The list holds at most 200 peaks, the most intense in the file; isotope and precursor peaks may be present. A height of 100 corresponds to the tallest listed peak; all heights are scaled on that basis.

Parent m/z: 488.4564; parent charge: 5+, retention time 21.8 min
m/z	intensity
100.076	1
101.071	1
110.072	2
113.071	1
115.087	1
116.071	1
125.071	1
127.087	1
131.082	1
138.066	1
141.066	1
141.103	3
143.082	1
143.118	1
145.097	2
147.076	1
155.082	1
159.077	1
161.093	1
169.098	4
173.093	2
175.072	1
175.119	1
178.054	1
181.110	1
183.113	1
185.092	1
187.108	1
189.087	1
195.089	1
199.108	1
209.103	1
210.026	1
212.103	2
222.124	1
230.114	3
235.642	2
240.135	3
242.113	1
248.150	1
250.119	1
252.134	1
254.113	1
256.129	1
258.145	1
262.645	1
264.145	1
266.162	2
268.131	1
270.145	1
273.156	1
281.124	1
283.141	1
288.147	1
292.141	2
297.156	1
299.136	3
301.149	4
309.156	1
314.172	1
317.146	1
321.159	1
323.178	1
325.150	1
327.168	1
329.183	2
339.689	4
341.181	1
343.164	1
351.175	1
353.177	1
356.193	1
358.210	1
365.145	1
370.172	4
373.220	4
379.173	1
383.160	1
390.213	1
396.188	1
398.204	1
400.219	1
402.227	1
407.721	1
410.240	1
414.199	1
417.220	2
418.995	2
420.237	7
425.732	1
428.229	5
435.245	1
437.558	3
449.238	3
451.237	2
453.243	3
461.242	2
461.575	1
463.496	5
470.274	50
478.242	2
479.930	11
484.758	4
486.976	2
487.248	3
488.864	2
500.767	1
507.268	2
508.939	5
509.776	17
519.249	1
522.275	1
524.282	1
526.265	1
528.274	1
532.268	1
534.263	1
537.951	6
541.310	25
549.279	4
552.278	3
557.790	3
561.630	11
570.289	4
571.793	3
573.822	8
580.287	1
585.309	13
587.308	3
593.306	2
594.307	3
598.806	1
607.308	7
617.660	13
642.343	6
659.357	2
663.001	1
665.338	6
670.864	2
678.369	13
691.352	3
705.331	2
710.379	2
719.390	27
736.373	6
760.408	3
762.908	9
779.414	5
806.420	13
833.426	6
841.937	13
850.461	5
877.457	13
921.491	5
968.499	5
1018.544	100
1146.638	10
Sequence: ATGAVSTPAASSPGHKPAATHAPPTR (very high, 99%)
Elemental formula: C104H168N34O34; Calculated monoisotopic mass: 2437.2462 Da; Share of listed intensity explained: 78%
Interpreted peaks: y10+ (1018.544); y4+ (470.274); y14++ (719.390); y5+ (541.310); y10++ (509.776); y17++ (841.937); y18++ (877.457); y19+++ (617.660); y16++ (806.420); y6+ (678.369); y18+++ (585.309); y17+++ (561.630); y14+++ (479.930); y11+ (1146.638); y15++ (762.908); y11++ (573.822); internal-PGHK (420.237); y8-NH3+ (833.426); y16+++ (537.951); y7+ (779.414); y8+ (850.461); y9+ (921.491); y15+++ (508.939); y6++ (339.689); y3+ (373.220); internal-PAATHA (549.279); b7-H2O+ (570.289); internal-PA (169.098); b4+ (301.149); b3+ (230.114); y4-NH3+ (453.243); internal-PAA (240.135); internal-PA-CO (141.103); y13++ (670.864); y4++ (235.642); y14-H2O++ (710.379); internal-PGH (292.141); internal-PAATH (478.242); internal-HK (266.162); b3-H2O+ (212.103); a2+ (145.097); Imm-H (110.072); b2+ (173.093); y8-NH3++ (417.220); internal-TGAV (329.183); b5+ (400.219); y5-NH3+ (524.282); internal-SPGH (379.173); internal-PAASS (414.199); y10-H2O++ (500.767); a4+ (273.156); y8++ (425.732); internal-TPAA (341.181); y7++ (390.213); internal-PAAS (327.168); y1+ (175.119); internal-TG (159.077); y3-NH3+ (356.193); internal-TPA (270.145); internal-AA (143.082); internal-ASSP (343.164); internal-HA (209.103); internal-SP (185.092); internal-GH (195.089); b4-H2O+ (283.141); internal-TP (199.108); internal-TPA-H2O (252.134); internal-VS (187.108); b2-H2O+ (155.082); internal-AASS (317.146); internal-SPG (242.113); internal-AVS (258.145); y5-NH3++ (262.645); internal-AA-CO (115.087); internal-ST (189.087); internal-ST-CO (161.093); internal-TG-H2O (141.066); internal-TG-CO (131.082); internal-SS (175.072); internal-SS-CO (147.076); internal-HA-CO (181.110)

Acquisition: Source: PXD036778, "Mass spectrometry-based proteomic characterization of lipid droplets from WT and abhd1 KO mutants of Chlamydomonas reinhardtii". Species sampled: Chlamydomonas reinhardtii. Recorded for this sample: material: isolated lipid droplets; treatment: nitrogen starvation; genotype: wild type. The digestion used trypsin. The mass spectrometer was Q Exactive HF.